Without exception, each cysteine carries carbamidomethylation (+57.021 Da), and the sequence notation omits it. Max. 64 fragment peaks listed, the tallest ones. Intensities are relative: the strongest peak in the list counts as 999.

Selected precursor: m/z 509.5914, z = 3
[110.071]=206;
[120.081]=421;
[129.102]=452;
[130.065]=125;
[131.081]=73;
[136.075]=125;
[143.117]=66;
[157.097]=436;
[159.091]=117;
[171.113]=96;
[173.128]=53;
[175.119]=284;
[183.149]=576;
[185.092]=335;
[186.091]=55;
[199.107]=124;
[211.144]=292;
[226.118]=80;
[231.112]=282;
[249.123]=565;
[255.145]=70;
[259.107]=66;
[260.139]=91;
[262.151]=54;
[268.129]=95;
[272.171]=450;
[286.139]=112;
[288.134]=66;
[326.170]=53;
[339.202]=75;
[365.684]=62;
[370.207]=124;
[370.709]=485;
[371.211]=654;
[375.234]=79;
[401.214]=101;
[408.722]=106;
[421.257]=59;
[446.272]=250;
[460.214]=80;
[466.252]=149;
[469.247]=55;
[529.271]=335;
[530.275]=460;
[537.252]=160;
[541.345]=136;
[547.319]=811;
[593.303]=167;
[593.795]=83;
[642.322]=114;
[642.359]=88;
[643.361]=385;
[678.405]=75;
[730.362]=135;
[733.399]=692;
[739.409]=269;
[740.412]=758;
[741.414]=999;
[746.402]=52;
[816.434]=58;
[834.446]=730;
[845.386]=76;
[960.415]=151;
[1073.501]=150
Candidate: KDPLLDDHGDFVR [0.90]
Mods: none
Chemical formula: C67H103N19O22
Calculated mass: 1525.7525 Da
Precursor error: -0.1 ppm
Bond coverage: 9 of 12
Source protein: Unconventional myosin-VI (MYO6, E1BPK6)
Protein positions: 307-319
Species: Bos taurus
Termini: one end was not made by the enzyme
Peak identities: 110.07 -> Imm-H, 120.08 -> Imm-F, 175.12 -> y1, 226.12 -> b2-H2O, 365.68 -> y6 2+, 421.26 -> y3, 537.25 -> y9 2+, 593.30 -> y5, 593.80 -> y10 2+, 642.32 -> y11 2+, 730.36 -> y6, 845.39 -> y7, 960.42 -> y8, 1073.50 -> y9

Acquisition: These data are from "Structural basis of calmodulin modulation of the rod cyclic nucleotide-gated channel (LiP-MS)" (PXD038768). The sample was obtained from Bos taurus. Recorded for this sample: material: rod outer segment membranes. Proteins were subjected to digestion with trypsin. Acquisition details: instrument Orbitrap Exploris 480, fragmentation HCD.